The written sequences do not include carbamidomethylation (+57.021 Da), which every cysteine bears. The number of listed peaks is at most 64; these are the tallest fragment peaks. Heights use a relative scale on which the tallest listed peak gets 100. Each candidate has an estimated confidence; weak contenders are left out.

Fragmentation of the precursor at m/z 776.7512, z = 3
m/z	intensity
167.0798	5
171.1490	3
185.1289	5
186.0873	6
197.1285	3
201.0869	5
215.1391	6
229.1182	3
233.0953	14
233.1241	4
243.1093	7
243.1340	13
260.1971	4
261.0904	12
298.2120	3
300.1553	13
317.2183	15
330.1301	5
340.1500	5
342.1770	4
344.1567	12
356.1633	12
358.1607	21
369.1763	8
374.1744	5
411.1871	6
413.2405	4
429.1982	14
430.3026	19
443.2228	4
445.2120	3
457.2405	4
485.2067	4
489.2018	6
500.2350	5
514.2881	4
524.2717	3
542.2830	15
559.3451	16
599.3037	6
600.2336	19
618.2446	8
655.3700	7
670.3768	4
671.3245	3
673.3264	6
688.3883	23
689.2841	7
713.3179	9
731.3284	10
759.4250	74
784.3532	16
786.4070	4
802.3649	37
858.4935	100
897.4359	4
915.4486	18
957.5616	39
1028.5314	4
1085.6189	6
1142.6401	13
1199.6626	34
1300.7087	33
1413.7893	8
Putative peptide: EMLEDIAILTGGQVVAEELGIK
Assignment confidence: 99%
Other possibilities: -
Elemental formula: C102H174N24O35S; Precursor mass error: +1.0 ppm; Backbone bonds with an ion: 18 of 21; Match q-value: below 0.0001; Observed mass: 2327.232 Da; Residues whose order the peaks leave open: E1-M2, E4-D5, I21-K22
Assigned peaks: y2 260.1971 | y3 317.2183 | y4 430.3026 | y5 559.3451 | y6 688.3883 | y7 759.4250 | y8 858.4935 | y9 957.5616 | y10 1085.6189 | y11 1142.6401 | y12 1199.6626 | y13 1300.7087 | y14 1413.7893 | b2 261.0904 | b3 374.1744 | b5 618.2446 | b6 731.3284 | b7 802.3649 | b8 915.4486 | b9 1028.5314 | y6-18 670.3768 | b3-18 356.1633 | b4-18 485.2067 | b5-18 600.2336 | b6-18 713.3179 | b7-18 784.3532 | b8-18 897.4359 | a2 233.0953 | int IA 185.1289 | int GQ 186.0873 | int LT-18 197.1285 | int AE 201.0869 | int LT 215.1391 | int DI 229.1182 | int GGQ 243.1093 | int LE 243.1340 | int IAI 298.2120 | int DIA 300.1553 | int AEE 330.1301 | int LED-18 340.1500 | int GGQV 342.1770 | int TGGQ 344.1567 | int LED 358.1607 | int DIAI 413.2405 | int EDIA 429.1982 | int MLED 489.2018

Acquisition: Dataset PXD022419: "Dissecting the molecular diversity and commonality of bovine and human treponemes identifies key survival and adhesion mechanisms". Sample details: organism: Treponema phagedenis; material: cell pellet. Digestion was done with trypsin. Instrument of acquisition: Q Exactive.